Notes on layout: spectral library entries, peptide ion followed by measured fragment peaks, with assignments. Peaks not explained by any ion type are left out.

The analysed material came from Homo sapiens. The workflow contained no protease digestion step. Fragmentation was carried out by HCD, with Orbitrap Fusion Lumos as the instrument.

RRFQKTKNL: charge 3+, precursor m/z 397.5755
120.0808 = 2652 imm. F
132.1019 = 3052 y1
157.1084 = 1279 b2++
358.7191 = 1568 b5++
391.9027 = 5235 precursor-NH3+++
464.7766 = 1420 b7-NH3++
473.2904 = 10000 b7++
521.8018 = 2825 b8-NH3++
530.3132 = 3480 b8++
ID confidence: 98%